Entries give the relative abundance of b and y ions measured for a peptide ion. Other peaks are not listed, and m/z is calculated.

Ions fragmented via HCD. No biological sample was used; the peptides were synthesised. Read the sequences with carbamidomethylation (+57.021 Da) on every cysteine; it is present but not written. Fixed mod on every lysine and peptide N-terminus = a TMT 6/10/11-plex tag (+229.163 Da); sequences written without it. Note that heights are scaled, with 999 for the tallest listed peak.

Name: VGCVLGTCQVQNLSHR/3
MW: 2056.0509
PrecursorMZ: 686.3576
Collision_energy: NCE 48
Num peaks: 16
175.12 350 y1
312.18 80 y2
329.24 190 b1
386.26 220 b2
399.21 130 y3
512.29 70 y4
546.29 999 b3
626.34 120 y5
645.36 669 b4
754.40 150 y6
758.44 200 b5
815.46 170 b6
853.46 90 y7
916.51 30 b7
981.52 40 y8
1141.55 30 y9

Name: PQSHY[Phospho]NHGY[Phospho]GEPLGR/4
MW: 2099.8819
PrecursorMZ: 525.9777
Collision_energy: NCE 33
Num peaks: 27
175.12 80 y1
221.64 559 y4^2
232.14 210 y2
340.19 60 b4^2
345.22 220 y3
391.84 120 b7^3
410.85 180 b8^3
442.28 999 y4
461.70 30 b5^2
464.70 70 y8^2
491.86 280 b9^3
510.86 260 b10^3
518.73 70 b6^2
520.53 50 y12^3
533.23 70 y9^2
553.88 460 b11^3
571.32 40 y5
586.23 80 b12^3
587.26 190 b7^2
615.77 100 b8^2
628.34 230 y6
737.28 80 b9^2
765.79 110 b10^2
780.30 50 y12^2
830.31 270 b11^2
871.37 40 y7
928.39 50 y8

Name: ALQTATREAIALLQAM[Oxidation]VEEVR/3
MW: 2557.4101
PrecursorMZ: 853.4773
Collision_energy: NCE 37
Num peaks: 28
175.12 615 y1
274.19 922 y2
301.21 384 b1
403.23 230 y3
414.29 230 b2
486.30 154 b7^2
532.27 115 y4
542.35 154 b3
550.82 154 b8^2
586.34 192 b9^2
631.34 154 y5
642.88 269 b10^2
643.40 307 b4
678.40 807 b11^2
734.94 999 b12^2
791.48 577 b13^2
815.48 115 b6
849.41 38 y7
855.51 577 b14^2
891.03 423 b15^2
964.55 77 b16^2
1090.56 38 y9
1171.66 192 b9
1203.64 38 y10
1284.75 38 b10
1355.78 77 b11
1468.87 77 b12
1581.95 77 b13

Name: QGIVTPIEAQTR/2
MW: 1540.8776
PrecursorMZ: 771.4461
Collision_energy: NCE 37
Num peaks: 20
175.12 519 y1
276.17 120 y2
358.23 749 b1
415.25 829 b2
475.26 869 y4
528.33 999 b3
604.30 100 y5
627.40 809 b4
717.39 40 y6
728.45 989 b5
814.44 629 y7
825.50 20 b6
915.49 380 y8
938.59 190 b7
1014.56 509 y9
1067.63 220 b8
1127.64 120 y10
1138.67 100 b9
1184.66 659 y11
1266.73 40 b10

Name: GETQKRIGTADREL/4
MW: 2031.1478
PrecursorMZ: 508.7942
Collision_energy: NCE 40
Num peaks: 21
132.10 110 y1
287.19 80 b1
386.90 200 b6^3
416.23 340 b2
417.25 400 y3
443.61 30 b8^3
463.28 20 y10^3
477.29 70 b9^3
500.97 110 b10^3
505.96 30 y11^3
517.28 150 b3
532.27 70 y4
539.31 999 b11^3
539.65 919 y12^3
603.31 150 y5
645.34 70 b4
704.36 90 y6
761.38 380 y7
808.46 60 b11^2
808.97 20 y12^2
874.46 170 y8

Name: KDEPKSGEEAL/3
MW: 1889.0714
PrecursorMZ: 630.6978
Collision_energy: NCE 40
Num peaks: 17
132.10 140 y1
203.14 100 y2
294.22 80 b1^2
351.73 999 b2^2
416.25 360 b3^2
464.78 20 b4^2
587.43 30 b1
643.41 60 b5^2
702.46 150 b2
715.43 30 b7^2
779.96 160 b8^2
831.50 160 b3
844.48 190 b9^2
962.54 30 y7
1059.59 180 y8
1188.63 100 y9
1303.66 30 y10

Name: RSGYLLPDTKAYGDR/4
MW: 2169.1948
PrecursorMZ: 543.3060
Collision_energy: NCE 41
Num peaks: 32
175.12 799 y1
193.64 70 b1^2
237.16 20 b2^2
265.67 90 b3^2
290.15 20 y2
347.20 280 b4^2
386.27 40 b1
403.74 639 b5^2
417.89 50 y9^3
460.28 440 b6^2
469.77 60 y6^2
508.81 30 b7^2
510.23 140 y4
520.29 749 y7^2
530.32 100 b3
530.65 150 b10^3
554.33 80 b11^3
566.32 310 b8^2
577.80 220 y8^2
581.27 220 y5
608.69 30 b12^3
616.85 20 b9^2
626.33 999 y9^2
666.03 90 b14^3
682.87 100 y10^2
693.39 220 b4
739.41 30 y11^2
806.47 310 b5
849.46 10 y13^2
919.56 100 b6
1131.64 30 b8
1251.65 10 y9

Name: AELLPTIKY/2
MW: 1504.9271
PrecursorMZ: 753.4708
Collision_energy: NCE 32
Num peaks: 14
301.21 11 b1
430.25 26 b2
539.34 18 y2
543.33 44 b3
652.42 7 y3
656.42 72 b4
662.93 32 b8^2
753.47 999 y4
850.52 105 y5
854.52 7 b6
963.61 23 y6
967.60 7 b7
1076.69 15 y7
1205.73 9 y8